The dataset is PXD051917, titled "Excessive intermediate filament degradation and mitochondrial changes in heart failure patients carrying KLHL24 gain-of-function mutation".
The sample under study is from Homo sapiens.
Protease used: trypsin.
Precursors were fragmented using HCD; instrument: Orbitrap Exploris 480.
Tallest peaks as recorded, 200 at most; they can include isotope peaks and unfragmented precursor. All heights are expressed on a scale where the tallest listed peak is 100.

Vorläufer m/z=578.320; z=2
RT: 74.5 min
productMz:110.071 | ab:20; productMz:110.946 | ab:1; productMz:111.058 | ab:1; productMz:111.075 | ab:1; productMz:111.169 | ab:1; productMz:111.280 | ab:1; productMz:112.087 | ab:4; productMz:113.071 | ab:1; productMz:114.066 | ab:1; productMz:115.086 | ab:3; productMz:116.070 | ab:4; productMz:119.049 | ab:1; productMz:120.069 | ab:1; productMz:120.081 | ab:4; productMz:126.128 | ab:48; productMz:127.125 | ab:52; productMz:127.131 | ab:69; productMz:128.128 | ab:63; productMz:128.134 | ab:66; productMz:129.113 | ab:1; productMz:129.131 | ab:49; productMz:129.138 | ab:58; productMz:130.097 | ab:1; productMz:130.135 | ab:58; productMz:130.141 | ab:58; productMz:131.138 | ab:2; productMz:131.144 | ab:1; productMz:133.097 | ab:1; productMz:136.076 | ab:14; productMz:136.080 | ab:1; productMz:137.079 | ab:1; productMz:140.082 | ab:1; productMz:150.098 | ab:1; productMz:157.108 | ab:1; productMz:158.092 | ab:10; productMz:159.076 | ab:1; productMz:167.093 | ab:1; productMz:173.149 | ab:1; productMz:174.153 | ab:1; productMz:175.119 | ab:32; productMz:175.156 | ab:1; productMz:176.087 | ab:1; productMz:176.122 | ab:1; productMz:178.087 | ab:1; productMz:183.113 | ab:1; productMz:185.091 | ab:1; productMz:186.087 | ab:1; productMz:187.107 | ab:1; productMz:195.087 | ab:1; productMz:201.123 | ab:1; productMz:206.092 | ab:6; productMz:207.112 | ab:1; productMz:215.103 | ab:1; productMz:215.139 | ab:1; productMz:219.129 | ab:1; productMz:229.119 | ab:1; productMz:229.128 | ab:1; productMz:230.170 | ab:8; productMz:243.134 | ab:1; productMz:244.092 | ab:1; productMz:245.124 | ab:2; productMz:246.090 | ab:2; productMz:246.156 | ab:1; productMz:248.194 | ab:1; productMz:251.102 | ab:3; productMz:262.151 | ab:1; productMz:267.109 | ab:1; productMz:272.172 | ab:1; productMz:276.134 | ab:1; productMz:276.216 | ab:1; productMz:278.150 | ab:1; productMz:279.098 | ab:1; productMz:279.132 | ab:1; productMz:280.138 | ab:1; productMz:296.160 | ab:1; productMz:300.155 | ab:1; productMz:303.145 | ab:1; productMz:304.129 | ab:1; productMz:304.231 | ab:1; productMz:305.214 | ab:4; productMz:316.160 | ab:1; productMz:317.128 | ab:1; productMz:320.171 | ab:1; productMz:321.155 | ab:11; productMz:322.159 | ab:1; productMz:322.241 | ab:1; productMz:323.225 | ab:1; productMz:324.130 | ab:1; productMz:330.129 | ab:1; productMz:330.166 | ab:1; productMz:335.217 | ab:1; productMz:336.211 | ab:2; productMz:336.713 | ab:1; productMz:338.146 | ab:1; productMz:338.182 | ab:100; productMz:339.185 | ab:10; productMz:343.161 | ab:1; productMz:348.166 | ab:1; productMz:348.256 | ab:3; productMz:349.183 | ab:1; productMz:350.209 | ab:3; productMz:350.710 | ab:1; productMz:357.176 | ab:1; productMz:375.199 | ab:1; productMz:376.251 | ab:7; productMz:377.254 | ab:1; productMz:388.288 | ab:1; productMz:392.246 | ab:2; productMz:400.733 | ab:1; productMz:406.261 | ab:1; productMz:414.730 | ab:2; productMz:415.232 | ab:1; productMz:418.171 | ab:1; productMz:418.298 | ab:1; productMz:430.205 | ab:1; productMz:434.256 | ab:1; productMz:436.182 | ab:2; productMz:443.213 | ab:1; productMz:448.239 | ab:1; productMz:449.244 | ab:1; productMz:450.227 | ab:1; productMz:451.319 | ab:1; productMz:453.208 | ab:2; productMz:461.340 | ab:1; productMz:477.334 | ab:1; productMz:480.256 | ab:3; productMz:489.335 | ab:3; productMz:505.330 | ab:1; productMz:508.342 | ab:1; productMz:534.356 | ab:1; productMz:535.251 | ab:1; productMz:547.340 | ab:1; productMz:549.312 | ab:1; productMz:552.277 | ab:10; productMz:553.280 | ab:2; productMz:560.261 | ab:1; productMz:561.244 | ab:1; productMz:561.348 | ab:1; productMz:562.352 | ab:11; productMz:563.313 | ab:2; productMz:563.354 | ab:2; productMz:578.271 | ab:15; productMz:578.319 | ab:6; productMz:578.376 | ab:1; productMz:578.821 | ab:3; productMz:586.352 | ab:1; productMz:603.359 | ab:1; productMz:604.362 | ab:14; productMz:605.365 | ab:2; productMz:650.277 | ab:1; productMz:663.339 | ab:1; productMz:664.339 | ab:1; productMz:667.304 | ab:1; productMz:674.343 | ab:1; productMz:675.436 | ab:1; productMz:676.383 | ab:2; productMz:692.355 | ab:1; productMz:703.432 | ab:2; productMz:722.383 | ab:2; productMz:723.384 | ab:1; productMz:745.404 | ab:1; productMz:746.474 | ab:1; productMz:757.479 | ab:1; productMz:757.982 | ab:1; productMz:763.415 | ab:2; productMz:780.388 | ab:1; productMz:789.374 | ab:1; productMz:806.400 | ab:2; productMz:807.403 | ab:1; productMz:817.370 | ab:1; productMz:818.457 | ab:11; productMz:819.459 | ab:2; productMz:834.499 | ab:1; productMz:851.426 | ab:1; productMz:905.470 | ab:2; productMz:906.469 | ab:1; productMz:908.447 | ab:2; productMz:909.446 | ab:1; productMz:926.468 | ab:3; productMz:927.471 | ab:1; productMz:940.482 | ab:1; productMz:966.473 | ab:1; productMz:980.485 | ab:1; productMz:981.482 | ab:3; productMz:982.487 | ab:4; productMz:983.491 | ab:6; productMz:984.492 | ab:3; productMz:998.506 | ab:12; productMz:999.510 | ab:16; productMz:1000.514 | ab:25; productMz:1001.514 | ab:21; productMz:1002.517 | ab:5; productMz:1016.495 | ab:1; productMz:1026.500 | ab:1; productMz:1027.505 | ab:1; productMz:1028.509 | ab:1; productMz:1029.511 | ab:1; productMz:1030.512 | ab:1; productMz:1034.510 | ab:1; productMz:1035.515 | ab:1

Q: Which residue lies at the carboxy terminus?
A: That is arginine (R).

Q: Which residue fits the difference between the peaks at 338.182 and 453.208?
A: Gap 115.026: aspartate (D), residue mass 115.027.

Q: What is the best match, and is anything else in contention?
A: {"[TMTpro]-ALDVDYR": "confident"}

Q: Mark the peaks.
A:
338.182: y_2
127.131: reporter ion
128.134: reporter ion
128.128: reporter ion
130.141: reporter ion
130.135: reporter ion
129.138: reporter ion
127.125: reporter ion
129.131: reporter ion
126.128: reporter ion
175.119: y_1
604.362: b_3
136.076: Imm-Y
818.457: b_5
321.155: y_2-NH3
158.092: y_1-NH3
552.277: y_4
339.185: y_2 M+1
376.251: b_1
578.319: parent^2
112.087: Imm-R-NH3
305.214: intact tag
578.821: parent^2 M+1
348.256: a_1
489.335: b_2
251.102: DY-CO internal
819.459: b_5 M+1
436.182: y_3-NH3
131.138: reporter ion
605.365: b_3 M+1
453.208: y_3
703.432: b_4
553.280: y_4 M+1
157.108: y_1-H2O
215.103: DV internal
667.304: y_5
131.144: reporter ion
443.213: LDVD internal
586.352: b_3-H2O
320.171: y_2-H2O
176.122: y_1 M+1
322.159: y_2-NH3 M+1
780.388: y_6
330.129: DVD internal
187.107: DV-CO internal
229.119: LD internal
650.277: y_5-NH3
279.098: DY internal
137.079: Imm-Y M+1
377.254: b_1 M+1
129.113: Imm-R
461.340: a_2
535.251: y_4-NH3
201.123: LD-CO internal
675.436: a_4

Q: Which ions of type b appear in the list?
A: b1, b2, b3, b4 and b5.